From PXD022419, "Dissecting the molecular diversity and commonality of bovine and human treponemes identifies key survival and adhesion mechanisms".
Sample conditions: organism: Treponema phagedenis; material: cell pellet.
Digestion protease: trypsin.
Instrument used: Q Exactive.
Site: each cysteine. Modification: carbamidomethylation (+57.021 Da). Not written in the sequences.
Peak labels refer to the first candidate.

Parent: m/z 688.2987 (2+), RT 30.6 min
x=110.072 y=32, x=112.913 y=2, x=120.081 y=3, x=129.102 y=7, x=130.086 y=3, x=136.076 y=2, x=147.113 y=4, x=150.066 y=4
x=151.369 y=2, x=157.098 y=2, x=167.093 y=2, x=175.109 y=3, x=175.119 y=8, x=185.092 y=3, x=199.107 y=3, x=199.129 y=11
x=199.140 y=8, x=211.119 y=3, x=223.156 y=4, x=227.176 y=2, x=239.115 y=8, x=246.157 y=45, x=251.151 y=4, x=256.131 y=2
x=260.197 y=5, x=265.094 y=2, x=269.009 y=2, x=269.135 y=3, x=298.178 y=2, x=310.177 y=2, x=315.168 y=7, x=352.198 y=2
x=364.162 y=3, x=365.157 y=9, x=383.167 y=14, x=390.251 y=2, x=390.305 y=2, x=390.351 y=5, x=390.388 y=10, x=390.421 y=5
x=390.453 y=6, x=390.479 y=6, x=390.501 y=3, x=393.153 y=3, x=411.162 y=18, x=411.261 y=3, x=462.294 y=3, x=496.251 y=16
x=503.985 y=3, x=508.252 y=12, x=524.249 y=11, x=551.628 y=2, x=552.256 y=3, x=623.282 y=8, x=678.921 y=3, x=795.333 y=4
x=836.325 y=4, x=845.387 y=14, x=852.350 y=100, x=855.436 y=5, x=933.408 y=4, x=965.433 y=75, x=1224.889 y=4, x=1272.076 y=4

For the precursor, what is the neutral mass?
1374.583 Da. Working: subtract the proton mass 1.00728 from the m/z, then multiply by 2.

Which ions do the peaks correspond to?
175.119 is y1, 246.157 is y2, 508.252 is y4, 623.282 is y5, 795.333 is y7, 852.350 is y8, 965.433 is y9, 411.162 is b4, 524.249 is b5, 393.153 is b4-H2O, 383.167 is a4, 496.251 is a5, 211.119 is int TH-CO, 223.156 is int HL-CO, 239.115 is int TH, 251.151 is int HL, 352.198 is int THL, 110.072 is imm H, 120.081 is imm F

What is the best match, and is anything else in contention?
GDTHLGGDDFDAR - 99%

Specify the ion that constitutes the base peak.
The m/z 852.350 peak is y8, meaning the last 8 residues (GGDDFDAR), charge 1+.

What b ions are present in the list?
b4 and b5.

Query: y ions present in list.
y1, y2, y4, y5, y7, y8 and y9.

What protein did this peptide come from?
Chaperone protein DnaK (dnaK, A0A0B7GVT9, Treponema phagedenis), residues 217 to 229.